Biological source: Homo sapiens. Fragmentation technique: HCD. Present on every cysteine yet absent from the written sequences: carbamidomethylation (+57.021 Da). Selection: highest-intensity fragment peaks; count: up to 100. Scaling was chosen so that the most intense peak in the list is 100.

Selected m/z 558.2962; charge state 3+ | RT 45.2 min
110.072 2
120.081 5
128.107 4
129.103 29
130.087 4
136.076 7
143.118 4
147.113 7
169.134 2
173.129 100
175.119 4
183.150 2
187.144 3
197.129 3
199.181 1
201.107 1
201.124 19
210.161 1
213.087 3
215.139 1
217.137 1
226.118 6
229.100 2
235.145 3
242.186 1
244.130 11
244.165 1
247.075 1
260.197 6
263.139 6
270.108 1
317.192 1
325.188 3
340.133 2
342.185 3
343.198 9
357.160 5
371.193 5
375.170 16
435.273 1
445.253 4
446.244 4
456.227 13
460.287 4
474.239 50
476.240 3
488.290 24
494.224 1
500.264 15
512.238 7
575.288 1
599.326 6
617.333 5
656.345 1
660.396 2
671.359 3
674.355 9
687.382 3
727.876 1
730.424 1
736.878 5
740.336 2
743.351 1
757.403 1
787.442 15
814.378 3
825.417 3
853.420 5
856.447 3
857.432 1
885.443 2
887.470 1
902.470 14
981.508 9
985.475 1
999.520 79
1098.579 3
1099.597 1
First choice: SLMDKVPN[+0.9840]GIEPMLK
Confidence: high
Modifications: deamidation on N8
Elemental formula: C73H125N17O23S2
Calculated monoisotopic mass: 1671.8576 Da
Precursor error: +5.5 ppm
From protein: Cullin-5 (CUL5, Q93034)
Location: 298-312
Species: Homo sapiens
Observed mass: 1671.867 Da
Order not shown by the fragments: S1-L2, D4-K5, P12-M13
What each peak is:
  173.129 a2
  999.520 y9
  474.239 int. MDKV
  129.103 y1-H2O
  488.290 y4
  201.124 b2
  375.170 int. MDK
  500.264 y9++
  787.442 y7
  902.470 y8
  244.130 int. DK
  674.355 b6
  343.198 int. DKV
  981.508 y9-H2O
  147.113 y1
  512.238 int. PN[+0.9840]GIE
  599.326 y5-H2O
  260.197 y2
  736.878 y13++
  617.333 y5
  130.087 y1-NH3
  1098.579 y10
  342.185 int. PML
  213.087 int. PN[+0.9840]
  197.129 int. VP
  671.359 y12++
  229.100 int. PM
  169.134 int. VP-CO
  885.443 y8-NH3
  656.345 b6-H2O
  727.876 y13-H2O++
  270.108 int. PN[+0.9840]G
  247.075 int. MD
  575.288 b5
  730.424 y6
  242.186 y2-H2O
  201.107 int. PM-CO